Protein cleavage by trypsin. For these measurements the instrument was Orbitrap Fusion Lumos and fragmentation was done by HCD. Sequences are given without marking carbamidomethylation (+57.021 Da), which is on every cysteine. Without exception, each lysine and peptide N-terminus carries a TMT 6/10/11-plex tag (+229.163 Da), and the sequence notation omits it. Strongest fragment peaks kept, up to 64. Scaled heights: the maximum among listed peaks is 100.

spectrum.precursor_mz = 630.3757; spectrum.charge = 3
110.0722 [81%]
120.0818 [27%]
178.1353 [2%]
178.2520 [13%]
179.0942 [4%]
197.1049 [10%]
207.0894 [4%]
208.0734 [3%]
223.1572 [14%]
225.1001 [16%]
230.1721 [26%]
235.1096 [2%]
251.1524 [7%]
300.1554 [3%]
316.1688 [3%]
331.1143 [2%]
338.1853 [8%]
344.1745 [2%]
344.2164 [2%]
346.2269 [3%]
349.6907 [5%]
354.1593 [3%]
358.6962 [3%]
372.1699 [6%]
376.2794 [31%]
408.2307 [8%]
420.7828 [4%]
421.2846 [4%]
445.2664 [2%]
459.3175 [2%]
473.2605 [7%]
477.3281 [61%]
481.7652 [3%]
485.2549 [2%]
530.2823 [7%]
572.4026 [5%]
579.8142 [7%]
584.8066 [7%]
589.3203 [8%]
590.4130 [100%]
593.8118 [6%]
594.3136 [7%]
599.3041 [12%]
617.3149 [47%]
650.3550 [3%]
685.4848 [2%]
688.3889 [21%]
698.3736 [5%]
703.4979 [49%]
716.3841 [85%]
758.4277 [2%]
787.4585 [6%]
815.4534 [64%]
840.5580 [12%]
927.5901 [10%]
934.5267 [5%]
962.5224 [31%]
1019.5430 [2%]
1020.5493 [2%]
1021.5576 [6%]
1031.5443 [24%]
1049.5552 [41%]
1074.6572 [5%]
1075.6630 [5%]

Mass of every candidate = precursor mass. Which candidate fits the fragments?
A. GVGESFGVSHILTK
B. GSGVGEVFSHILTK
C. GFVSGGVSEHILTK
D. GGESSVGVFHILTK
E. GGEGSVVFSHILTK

E = GGEGSVVFSHILTK.

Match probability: 99%
What each peak is:
y1 376.2794
y2 477.3281
y3 590.4130
y4 703.4979
y5 840.5580
y5^2+ 420.7828
y6 927.5901
y7 1074.6572
b2 344.2164
b3 473.2605
b4 530.2823
b5 617.3149
b6 716.3841
b7 815.4534
b8 962.5224
b9 1049.5552
b10^2+ 593.8118
b11^2+ 650.3550
y2-H2O 459.3175
y3-H2O 572.4026
y4-H2O 685.4848
b5-H2O 599.3041
b6-H2O 698.3736
b9-H2O 1031.5443
b10-H2O^2+ 584.8066
a3 445.2664
a5 589.3203
a6 688.3889
a7 787.4585
a8 934.5267
a9 1021.5576
int. SH-CO 197.1049
int. SH-H2O 207.0894
int. HI-CO 223.1572
int. SH 225.1001
int. FS 235.1096
int. HI 251.1524
int. SHI 338.1853
int. FSH-H2O 354.1593
int. FSH 372.1699
int. FSHI 485.2549
immonium H 110.0722
immonium F 120.0818
cleaved tag 230.1721
y5^2+ isotope 421.2846
b10^2+ isotope 594.3136
y7 isotope 1075.6630